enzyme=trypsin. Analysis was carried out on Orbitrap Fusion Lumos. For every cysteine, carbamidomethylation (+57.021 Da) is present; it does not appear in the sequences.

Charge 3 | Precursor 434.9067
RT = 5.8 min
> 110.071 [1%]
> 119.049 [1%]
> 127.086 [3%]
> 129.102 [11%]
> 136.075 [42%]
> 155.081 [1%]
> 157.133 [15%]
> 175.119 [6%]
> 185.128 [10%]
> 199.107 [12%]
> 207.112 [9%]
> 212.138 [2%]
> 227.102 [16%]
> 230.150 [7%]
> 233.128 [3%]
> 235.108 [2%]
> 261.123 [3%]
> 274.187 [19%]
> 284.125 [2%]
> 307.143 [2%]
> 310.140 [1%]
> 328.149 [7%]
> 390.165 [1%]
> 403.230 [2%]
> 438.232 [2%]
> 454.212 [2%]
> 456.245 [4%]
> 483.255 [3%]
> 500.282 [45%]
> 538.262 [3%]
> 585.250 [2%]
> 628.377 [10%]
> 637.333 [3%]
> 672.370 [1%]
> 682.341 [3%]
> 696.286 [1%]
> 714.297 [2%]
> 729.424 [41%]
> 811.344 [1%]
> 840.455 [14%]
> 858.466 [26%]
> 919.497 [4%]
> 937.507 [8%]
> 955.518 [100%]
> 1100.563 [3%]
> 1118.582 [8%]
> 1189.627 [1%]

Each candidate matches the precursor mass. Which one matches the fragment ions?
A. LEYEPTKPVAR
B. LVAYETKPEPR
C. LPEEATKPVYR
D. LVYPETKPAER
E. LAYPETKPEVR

LAYPETKPEVR, labeled E.

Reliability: very high
Assigned peaks: 175.119 [y1] | 274.187 [y2] | 403.230 [y3] | 500.282 [y4] | 628.377 [y5] | 729.424 [y6] | 858.466 [y7] | 955.518 [y8] | 1118.582 [y9] | 1189.627 [y10] | 185.128 [b2] | 483.255 [y4-NH3] | 840.455 [y7-H2O] | 937.507 [y8-H2O] | 1100.563 [y9-H2O] | 157.133 [a2] | 199.107 [internal PE-CO] | 207.112 [internal AY-CO] | 212.138 [internal TK-H2O] | 227.102 [internal PE] | 230.150 [internal TK] | 233.128 [internal YP-CO] | 235.108 [internal AY] | 261.123 [internal YP] | 310.140 [internal PET-H2O] | 328.149 [internal PET] | 390.165 [internal YPE] | 456.245 [internal PETK] | 682.341 [internal PETKPE] | 136.075 [imm Y]
Likely also present: GPEMFCK (2+), giving 155.081 [b2] | 284.125 [b3] | 307.143 [y2] | 454.212 [y3] | 585.250 [y4] | 714.297 [y5] | 811.344 [y6]